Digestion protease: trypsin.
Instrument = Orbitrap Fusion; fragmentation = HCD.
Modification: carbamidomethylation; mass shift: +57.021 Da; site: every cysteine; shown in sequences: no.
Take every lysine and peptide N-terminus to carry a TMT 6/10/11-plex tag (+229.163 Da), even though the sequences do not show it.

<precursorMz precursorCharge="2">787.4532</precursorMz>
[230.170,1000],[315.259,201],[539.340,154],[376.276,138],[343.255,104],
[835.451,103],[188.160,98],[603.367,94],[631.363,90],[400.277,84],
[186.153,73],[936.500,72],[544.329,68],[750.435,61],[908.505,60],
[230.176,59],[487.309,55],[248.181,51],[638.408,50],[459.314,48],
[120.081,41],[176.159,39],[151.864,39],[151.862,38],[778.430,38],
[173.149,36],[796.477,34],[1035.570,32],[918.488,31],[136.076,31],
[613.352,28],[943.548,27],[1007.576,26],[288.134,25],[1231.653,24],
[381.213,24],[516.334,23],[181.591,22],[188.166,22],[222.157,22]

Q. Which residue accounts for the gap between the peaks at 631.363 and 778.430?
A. Gap 147.067: phenylalanine (F), residue mass 147.068.

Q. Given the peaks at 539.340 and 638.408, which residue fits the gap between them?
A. The residue matching the gap of 99.068 is valine (V), residue mass 99.068.

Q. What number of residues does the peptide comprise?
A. 11 residues in total.

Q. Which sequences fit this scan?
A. IGSGSFGTVYK, firm, 99%

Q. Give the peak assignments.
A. F immonium (120.081); Y immonium (136.076); intact tag (230.170); a1 (315.259); b1 (343.255); y1 (376.276); b2 (400.277); a3 (459.314); b3 (487.309); a4 (516.334); y2 (539.340); b4 (544.329); a5 (603.367); b5-H2O (613.352); b5 (631.363); y3 (638.408); a6 (750.435); b6 (778.430); y5 (796.477); b7 (835.451); a8 (908.505); b8-H2O (918.488); b8 (936.500); y6 (943.548); a9 (1007.576); b9 (1035.570); y10 (1231.653)

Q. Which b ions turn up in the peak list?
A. b1, b2, b3, b4, b5, b6, b7, b8 and b9.

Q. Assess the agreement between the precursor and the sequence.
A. The m/z should be 787.4531 in theory, so the error is +0.1 ppm.

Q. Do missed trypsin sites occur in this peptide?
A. Count: 0.